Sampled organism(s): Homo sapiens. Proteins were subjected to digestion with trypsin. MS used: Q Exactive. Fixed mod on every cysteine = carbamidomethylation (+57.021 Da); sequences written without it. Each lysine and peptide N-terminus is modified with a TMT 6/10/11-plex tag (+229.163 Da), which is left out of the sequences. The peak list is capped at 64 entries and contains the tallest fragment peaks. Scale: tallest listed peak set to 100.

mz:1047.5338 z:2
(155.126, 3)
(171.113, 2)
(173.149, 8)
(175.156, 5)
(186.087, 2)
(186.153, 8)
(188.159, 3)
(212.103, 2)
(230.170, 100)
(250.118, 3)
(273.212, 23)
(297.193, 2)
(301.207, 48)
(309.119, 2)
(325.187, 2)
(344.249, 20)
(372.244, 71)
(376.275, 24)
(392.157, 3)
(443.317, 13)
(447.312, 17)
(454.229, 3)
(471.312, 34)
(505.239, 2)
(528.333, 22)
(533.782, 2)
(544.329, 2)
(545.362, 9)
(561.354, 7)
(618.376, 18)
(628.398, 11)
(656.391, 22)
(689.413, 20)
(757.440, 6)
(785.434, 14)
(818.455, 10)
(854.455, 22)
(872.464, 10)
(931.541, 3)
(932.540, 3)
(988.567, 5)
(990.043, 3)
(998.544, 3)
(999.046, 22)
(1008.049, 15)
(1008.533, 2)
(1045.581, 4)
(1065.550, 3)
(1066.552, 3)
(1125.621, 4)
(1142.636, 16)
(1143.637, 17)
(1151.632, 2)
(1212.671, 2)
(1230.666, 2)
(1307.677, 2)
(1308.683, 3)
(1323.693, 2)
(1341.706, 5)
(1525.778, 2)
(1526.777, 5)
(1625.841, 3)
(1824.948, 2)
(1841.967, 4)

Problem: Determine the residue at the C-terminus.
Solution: Lysine, i.e. K.

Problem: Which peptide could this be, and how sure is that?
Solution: AAVGQES[+79.9663]PGGLEAGNAK
Match probability: 0.99

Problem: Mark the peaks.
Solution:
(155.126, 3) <?>
(171.113, 2) <AV internal>
(173.149, 8) <?>
(175.156, 5) <?>
(186.087, 2) <GQ internal>
(186.153, 8) <?>
(188.159, 3) <?>
(212.103, 2) <PGG internal>
(230.170, 100) <cleaved tag>
(250.118, 3) <?>
(273.212, 23) <a_1+>
(297.193, 2) <?>
(301.207, 48) <b_1+>
(309.119, 2) <?>
(325.187, 2) <PGGL internal>
(344.249, 20) <a_2+>
(372.244, 71) <b_2+>
(376.275, 24) <y_1+>
(392.157, 3) <?>
(443.317, 13) <a_3+>
(447.312, 17) <y_2+>
(454.229, 3) <PGGLE internal>
(471.312, 34) <b_3+>
(505.239, 2) <?>
(528.333, 22) <b_4+>
(533.782, 2) <?>
(544.329, 2) <y_3-NH3+>
(545.362, 9) <?>
(561.354, 7) <y_3+>
(618.376, 18) <y_4+>
(628.398, 11) <a_5+>
(656.391, 22) <b_5+>
(689.413, 20) <y_5+>
(757.440, 6) <a_6+>
(785.434, 14) <b_6+>
(818.455, 10) <y_6+>
(854.455, 22) <b_7-H3PO4+>
(872.464, 10) <?>
(931.541, 3) <y_7+>
(932.540, 3) <y_7+ isotope>
(988.567, 5) <y_8+>
(990.043, 3) <?>
(998.544, 3) <precursor-H3PO4++>
(999.046, 22) <?>
(1008.049, 15) <?>
(1008.533, 2) <b_9-H3PO4+>
(1045.581, 4) <y_9+>
(1065.550, 3) <b_10-H3PO4+>
(1066.552, 3) <b_10-H3PO4+ isotope>
(1125.621, 4) <?>
(1142.636, 16) <y_10+>
(1143.637, 17) <y_10+ isotope>
(1151.632, 2) <?>
(1212.671, 2) <?>
(1230.666, 2) <?>
(1307.677, 2) <b_12-H3PO4+>
(1308.683, 3) <b_12-H3PO4+ isotope>
(1323.693, 2) <?>
(1341.706, 5) <?>
(1525.778, 2) <y_14-H3PO4+>
(1526.777, 5) <?>
(1625.841, 3) <?>
(1824.948, 2) <?>
(1841.967, 4) <?>

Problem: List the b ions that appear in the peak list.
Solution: b1, b2, b3, b4, b5 and b6.

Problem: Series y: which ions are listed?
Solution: y1, y2, y3, y4, y5, y6, y7, y8, y9 and y10.